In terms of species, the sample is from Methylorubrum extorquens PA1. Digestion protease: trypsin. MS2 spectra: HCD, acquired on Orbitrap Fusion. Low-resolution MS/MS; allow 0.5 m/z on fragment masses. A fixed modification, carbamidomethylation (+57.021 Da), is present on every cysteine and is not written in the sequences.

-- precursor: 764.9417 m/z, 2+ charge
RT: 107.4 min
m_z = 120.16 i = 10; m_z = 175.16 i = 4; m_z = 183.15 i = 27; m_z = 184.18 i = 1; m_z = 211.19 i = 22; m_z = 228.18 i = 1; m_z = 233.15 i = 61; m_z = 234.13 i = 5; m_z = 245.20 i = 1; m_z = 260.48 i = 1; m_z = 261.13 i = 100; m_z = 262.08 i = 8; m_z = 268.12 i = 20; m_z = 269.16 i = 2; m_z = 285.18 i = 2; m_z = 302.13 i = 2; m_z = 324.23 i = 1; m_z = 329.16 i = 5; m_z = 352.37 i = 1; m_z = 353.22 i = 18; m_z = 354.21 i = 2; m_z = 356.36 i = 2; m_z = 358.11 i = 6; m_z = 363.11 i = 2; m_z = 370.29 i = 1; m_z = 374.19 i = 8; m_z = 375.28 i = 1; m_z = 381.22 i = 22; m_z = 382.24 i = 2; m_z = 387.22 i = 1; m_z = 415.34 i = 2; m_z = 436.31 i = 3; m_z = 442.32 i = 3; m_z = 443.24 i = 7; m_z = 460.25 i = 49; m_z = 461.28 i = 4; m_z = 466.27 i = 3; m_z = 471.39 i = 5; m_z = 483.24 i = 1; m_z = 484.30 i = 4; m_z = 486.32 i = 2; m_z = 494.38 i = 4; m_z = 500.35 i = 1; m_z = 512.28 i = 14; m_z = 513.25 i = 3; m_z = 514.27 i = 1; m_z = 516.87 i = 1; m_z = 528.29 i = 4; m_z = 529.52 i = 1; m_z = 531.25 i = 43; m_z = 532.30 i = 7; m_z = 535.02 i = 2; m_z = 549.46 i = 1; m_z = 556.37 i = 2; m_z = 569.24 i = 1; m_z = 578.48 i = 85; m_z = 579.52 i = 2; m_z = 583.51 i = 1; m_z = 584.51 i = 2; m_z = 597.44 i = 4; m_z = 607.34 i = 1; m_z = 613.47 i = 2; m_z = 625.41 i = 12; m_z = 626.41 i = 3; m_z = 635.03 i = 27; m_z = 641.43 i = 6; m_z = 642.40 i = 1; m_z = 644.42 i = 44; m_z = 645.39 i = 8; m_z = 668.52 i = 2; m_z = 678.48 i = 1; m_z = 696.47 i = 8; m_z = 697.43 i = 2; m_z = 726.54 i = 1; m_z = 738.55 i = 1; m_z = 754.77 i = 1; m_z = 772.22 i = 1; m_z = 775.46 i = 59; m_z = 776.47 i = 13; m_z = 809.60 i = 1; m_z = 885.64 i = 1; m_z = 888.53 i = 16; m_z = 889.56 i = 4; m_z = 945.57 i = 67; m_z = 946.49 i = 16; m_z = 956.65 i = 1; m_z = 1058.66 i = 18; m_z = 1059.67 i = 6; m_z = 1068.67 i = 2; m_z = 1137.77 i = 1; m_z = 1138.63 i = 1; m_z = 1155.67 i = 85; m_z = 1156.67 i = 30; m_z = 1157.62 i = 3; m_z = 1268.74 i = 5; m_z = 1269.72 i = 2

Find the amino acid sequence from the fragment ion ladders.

Taking the precursor at m/z 764.9417 with its charge of 2+, we get a neutral mass of 1527.869 Da.

y ions read from the C-terminal end; the starting point is water plus a proton (19.018):
y1 175.16: +156.14 = R
y 460.25: +285.09 = perhaps E + R, or V + W (order unknown)
y 531.25: +71.00 = A
y 644.42: +113.17 = L/I
y 775.46: +131.04 = M
y 888.53: +113.07 = L/I
y 945.57: +57.04 = G
y 1058.66: +113.09 = L/I
y 1155.67: +97.01 = P
y 1268.74: +113.07 = L/I
Final y -> MH+: 260.14 = perhaps E + M, or F + L/I, or L/I + M(+15.99), or P + Y (order unknown)

Series: b; read from: N-terminus; start: a proton (1.007):
b2 261.13: +260.12 = perhaps E + M, or F + L/I, or L/I + M(+15.99), or P + Y (order unknown)
b3 374.19: +113.06 = L/I
b4 471.39: +97.20 = P
b5 584.51: +113.12 = L/I
b6 641.43: +56.92 = G

Sequence with mass gaps: <260.12>LPLGLMLA<285.09>R. Mass does not tell L from I, so L stands for either.

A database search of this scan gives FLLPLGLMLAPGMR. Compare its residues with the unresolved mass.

The gap of 260.12 is FL, calculated 260.152.
The gap of 285.09 is PGM, calculated 285.115.
Total: 1527.867 Da calculated, 1527.869 Da from the precursor.

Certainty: 0.99
Ions assigned: 175.16 -> y1+ | 233.15 -> a2+ | 261.13 -> b2+ | 374.19 -> b3+ | 375.28 -> b3+ M+1 | 442.32 -> y4-H2O+ | 460.25 -> y4+ | 461.28 -> y4+ M+1 | 471.39 -> b4+ | 531.25 -> y5+ | 532.30 -> y5+ M+1 | 556.37 -> a5+ | 578.48 -> y11++ | 584.51 -> b5+ | 613.47 -> a6+ | 635.03 -> y12++ | 641.43 -> b6+ | 642.40 -> b6+ M+1 | 644.42 -> y6+ | 645.39 -> y6+ M+1 | 775.46 -> y7+ | 776.47 -> y7+ M+1 | 888.53 -> y8+ | 889.56 -> y8+ M+1 | 945.57 -> y9+ | 946.49 -> y9+ M+1 | 1058.66 -> y10+ | 1059.67 -> y10+ M+1 | 1155.67 -> y11+ | 1156.67 -> y11+ M+1 | 1268.74 -> y12+ | 1269.72 -> y12+ M+1